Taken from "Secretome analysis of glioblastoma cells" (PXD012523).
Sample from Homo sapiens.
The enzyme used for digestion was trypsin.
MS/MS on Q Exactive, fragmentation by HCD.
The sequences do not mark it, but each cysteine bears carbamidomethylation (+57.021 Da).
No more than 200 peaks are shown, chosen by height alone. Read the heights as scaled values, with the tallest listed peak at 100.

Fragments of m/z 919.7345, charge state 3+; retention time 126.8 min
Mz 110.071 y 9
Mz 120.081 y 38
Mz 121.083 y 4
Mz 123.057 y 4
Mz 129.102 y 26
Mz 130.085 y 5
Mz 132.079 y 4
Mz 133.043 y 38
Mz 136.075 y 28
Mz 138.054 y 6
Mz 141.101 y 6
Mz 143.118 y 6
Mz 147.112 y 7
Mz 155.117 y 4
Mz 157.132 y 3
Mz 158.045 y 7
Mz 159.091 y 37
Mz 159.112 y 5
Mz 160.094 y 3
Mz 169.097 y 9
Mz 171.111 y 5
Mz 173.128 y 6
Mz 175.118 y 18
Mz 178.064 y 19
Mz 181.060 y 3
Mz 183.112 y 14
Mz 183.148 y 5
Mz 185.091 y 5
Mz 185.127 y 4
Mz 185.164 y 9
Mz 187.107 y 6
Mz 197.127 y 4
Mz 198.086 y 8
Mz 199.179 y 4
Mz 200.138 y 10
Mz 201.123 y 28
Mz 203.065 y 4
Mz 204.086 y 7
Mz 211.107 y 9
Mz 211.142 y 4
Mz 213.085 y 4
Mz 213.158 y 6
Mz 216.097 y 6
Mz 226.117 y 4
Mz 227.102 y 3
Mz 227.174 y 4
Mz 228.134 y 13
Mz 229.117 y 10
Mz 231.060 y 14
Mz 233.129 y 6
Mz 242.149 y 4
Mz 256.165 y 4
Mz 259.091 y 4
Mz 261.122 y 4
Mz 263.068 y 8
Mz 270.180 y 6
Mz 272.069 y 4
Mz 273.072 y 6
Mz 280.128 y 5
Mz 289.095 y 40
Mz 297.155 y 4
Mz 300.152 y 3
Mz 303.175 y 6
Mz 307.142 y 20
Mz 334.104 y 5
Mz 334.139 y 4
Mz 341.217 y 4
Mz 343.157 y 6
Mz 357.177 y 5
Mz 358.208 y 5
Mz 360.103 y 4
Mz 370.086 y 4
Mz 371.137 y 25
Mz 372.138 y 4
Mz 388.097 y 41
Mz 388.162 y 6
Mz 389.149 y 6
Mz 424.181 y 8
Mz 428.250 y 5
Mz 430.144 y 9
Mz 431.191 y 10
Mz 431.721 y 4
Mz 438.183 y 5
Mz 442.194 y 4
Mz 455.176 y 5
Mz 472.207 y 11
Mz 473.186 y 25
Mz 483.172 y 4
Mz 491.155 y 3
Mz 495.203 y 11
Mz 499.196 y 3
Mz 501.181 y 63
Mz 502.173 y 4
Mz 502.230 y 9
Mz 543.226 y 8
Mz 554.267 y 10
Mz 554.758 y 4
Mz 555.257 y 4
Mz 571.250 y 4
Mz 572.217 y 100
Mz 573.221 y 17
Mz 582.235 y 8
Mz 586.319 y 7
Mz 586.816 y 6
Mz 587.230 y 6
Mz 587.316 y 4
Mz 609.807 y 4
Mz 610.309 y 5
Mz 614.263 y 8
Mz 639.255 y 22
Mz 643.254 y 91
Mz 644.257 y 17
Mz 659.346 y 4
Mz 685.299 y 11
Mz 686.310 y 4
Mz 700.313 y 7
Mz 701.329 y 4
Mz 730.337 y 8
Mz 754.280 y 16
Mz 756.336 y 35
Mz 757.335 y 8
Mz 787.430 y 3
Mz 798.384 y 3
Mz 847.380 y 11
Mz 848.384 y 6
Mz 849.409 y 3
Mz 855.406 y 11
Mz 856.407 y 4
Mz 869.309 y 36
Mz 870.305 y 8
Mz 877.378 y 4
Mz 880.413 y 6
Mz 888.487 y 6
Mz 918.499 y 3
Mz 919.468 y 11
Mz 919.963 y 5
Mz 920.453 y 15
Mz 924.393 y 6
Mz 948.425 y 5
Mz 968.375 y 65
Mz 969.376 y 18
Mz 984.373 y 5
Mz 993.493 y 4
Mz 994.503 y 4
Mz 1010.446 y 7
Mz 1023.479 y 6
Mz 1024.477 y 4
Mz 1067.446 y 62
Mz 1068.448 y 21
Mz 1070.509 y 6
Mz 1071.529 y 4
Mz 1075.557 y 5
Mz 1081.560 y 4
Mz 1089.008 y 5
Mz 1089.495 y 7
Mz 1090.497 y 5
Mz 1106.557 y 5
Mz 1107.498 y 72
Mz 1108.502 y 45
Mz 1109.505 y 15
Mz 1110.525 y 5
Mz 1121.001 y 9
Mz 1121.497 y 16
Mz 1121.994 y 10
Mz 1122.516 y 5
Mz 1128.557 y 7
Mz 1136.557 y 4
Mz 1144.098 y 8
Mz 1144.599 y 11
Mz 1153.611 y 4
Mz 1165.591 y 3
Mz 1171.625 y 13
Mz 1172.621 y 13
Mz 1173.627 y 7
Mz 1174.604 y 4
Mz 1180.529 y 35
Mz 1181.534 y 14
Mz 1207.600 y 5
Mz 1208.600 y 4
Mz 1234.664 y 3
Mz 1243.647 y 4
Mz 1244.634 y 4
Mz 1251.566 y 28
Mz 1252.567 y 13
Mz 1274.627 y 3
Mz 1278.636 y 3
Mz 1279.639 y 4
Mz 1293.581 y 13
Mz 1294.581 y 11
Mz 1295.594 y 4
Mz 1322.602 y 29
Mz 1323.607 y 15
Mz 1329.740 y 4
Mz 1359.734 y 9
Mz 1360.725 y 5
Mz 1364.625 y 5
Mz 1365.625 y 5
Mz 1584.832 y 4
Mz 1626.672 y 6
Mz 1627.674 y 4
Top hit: EVCQPAFDAIDM[Oxidation]AWPYFLDCHR (99%)
Mods: oxidation on M12
Molecular formula: C123H173N31O36S3
Calculated monoisotopic mass: 2756.1822 Da
Mass error: -0.2 ppm
Backbone bonds with an ion: 16 of 21
From protein: Carboxypeptidase Z (CPZ, Q66K79)
Taxon: Homo sapiens
Precursor neutral mass: 2756.182 Da
Fragment assignments: y_1 at 175.12 | y_3 at 472.21 | y_4 at 587.23 | y_5 at 700.31 | y_6 at 847.38 | y_7 at 1010.45 | y_8 at 1107.50 | y_8++ at 554.27 | y_9 at 1293.58 | y_10 at 1364.63 | y_11++ at 756.34 | y_12 at 1626.67 | y_18++ at 1121.00 | b_2 at 229.12 | b_3 at 389.15 | b_5 at 614.26 | b_6 at 685.30 | y_3-NH3 at 455.18 | y_8-H2O at 1089.50 | b_2-H2O at 211.11 | b_3-H2O at 371.14 | b_4-H2O at 499.20 | a_2 at 201.12 | QPA internal at 297.16 | DAI internal at 300.15 | DM[Oxidation]A internal at 334.10 | AFD internal at 334.14 | VCQ internal at 388.16 | PAFD internal at 431.19 | PAFDA internal at 502.23 | imm H at 110.07 | imm F at 120.08 | imm C(cam) at 133.04 | imm Y at 136.08 | imm W at 159.09 | imm F M+1 at 121.08 | imm W M+1 at 160.09 | b_3-H2O M+1 at 372.14 | y_6 M+1 at 848.38 | y_8-H2O M+1 at 1090.50 | y_8 M+1 at 1108.50 | y_8 M+2 at 1109.51 | y_18++ M+1 at 1121.50 | y_18++ M+2 at 1121.99 | y_9 M+1 at 1294.58 | y_9 M+2 at 1295.59 | y_10 M+1 at 1365.63 | y_12 M+1 at 1627.67